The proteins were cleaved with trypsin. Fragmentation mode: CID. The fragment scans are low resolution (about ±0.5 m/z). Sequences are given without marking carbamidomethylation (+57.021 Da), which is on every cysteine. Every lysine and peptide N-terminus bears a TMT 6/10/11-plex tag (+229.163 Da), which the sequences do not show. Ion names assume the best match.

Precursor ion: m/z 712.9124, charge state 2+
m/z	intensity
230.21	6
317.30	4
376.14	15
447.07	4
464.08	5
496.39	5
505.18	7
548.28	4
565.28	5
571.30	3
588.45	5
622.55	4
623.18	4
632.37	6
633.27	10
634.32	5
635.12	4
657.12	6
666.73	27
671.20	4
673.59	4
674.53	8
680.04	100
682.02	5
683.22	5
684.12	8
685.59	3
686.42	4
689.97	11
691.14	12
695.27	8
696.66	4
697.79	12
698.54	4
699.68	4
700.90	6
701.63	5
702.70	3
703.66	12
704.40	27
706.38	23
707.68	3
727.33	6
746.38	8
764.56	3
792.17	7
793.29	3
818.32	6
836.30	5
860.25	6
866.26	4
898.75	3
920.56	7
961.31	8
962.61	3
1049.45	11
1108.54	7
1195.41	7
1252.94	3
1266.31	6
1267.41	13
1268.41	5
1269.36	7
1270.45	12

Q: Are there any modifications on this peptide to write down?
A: None.

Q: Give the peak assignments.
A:
y1 376.14
b2 464.08
y2 505.18
b3 565.28
y3 633.27
y3 isotope 634.32
precursor-H2O++ 703.66
y4 746.38
y6 961.31
b7 1049.45
y7 1108.54

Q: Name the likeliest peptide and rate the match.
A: SFTNIQEK
P(correct): 0.99

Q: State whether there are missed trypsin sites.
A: No missed sites.